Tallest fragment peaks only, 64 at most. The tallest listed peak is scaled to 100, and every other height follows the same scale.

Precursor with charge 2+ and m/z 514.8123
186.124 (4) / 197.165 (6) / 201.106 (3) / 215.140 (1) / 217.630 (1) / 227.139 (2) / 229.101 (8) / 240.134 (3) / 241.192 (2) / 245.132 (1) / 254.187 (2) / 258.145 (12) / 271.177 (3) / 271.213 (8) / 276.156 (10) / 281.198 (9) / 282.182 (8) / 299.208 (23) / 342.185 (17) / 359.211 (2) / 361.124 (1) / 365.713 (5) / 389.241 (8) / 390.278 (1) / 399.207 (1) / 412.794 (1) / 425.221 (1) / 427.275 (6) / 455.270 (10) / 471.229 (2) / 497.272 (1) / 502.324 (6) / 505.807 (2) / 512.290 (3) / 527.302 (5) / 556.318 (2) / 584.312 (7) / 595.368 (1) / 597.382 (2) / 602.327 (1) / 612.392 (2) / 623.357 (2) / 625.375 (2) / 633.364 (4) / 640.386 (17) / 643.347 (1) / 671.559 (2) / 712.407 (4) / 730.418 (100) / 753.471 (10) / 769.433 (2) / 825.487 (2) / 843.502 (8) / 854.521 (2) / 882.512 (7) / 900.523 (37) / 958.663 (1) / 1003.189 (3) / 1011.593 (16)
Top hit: KGIPMLIEK, probability 0.99
Chemical formula: C47H85N11O12S; Bond coverage: 8 of 8; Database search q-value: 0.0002; Species: Saccharomyces cerevisiae; Stretches of unproven order: none
Explained peaks: b2 (186.12); int. PM-CO (201.11); int. PM (229.10); int. ML (245.13); y2-H2O (258.15); a3 (271.21); y2 (276.16); b3-H2O (281.20); b3-NH3 (282.18); b3 (299.21); int. IPM (342.19); y6²⁺ (365.71); y3 (389.24); int. GIPM (399.21); int. IPML (455.27); y4 (502.32); parent-H2O²⁺ (505.81); b5 (527.30); int. PMLIE (584.31); a6 (612.39); b6-NH3 (623.36); y5 (633.36); b6 (640.39); y6-H2O (712.41); y6 (730.42); b7 (753.47); y7-H2O (825.49); y7 (843.50); a8 (854.52); b8 (882.51); y8 (900.52)

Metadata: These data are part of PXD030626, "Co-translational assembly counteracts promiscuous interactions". The origin of the sample is Saccharomyces cerevisiae. Experimental condition: material: affinity pull-down eluate. Protease used: trypsin. The spectra were recorded on Orbitrap Fusion Lumos. Note that fragments of known charge are reported as if singly charged.